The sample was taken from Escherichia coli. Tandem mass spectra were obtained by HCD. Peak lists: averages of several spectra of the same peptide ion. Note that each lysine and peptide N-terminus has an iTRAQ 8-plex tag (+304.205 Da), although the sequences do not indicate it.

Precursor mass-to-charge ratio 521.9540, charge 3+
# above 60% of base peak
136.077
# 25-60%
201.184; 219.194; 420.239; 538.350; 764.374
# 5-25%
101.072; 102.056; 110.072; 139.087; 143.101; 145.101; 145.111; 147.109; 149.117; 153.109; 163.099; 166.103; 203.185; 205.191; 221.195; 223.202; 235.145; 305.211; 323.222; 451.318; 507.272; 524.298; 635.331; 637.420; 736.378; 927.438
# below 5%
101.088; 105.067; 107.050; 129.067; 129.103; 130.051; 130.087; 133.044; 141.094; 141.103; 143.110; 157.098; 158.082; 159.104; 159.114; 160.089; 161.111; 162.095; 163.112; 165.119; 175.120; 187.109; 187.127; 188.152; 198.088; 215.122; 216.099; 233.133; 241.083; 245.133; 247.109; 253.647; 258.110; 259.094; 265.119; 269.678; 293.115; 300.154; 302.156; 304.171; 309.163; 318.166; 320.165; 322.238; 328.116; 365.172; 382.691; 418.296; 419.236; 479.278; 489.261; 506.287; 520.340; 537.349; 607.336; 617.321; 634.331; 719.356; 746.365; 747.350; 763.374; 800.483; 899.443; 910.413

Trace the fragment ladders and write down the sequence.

The uncharged mass of the precursor at m/z 521.9540 (3+) is 1562.840 Da.

y ions in order from the C-terminus, measured from water plus a proton (19.018):
y1 451.318: +432.300 = K(+304.21)
y2 538.350: +87.032 = S
y3 637.420: +99.070 = V
y4 800.483: +163.063 = Y
From the final y ion to the full peptide (MH+): 763.36 = unidentified residues

We read the b series from the N-terminus, starting from a proton (1.007):
b1 420.239: +419.232 = D with the terminal +304.21
b2 507.272: +87.033 = S
b3 635.331: +128.059 = Q
b4 764.374: +129.043 = E
b5 927.438: +163.064 = Y
From the final b ion to the whole peptide (MH+ minus water): 618.40 = tentatively K(+304.21) + W, order unknown

The matched peptide is DSQEYVSK, calculated mass 1562.840 Da.

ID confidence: 0.99
Peaks accounted for: 101.072 (immonium Q); 102.056 (immonium E); 136.077 (immonium Y); 159.114 (int VS-CO); 187.109 (int VS); 198.088 (int SQ-H2O); 216.099 (int SQ); 258.110 (int QE); 265.119 (int EY-CO); 269.678 (y_2++); 293.115 (int EY); 305.211 (whole tag); 420.239 (b_1); 451.318 (y_1); 479.278 (a_2); 489.261 (b_2-H2O); 507.272 (b_2); 520.340 (y_2-H2O); 538.350 (y_2); 607.336 (a_3); 617.321 (b_3-H2O); 635.331 (b_3); 637.420 (y_3); 736.378 (a_4); 746.365 (b_4-H2O); 747.350 (b_4-NH3); 764.374 (b_4); 800.483 (y_4); 899.443 (a_5); 910.413 (b_5-NH3); 927.438 (b_5)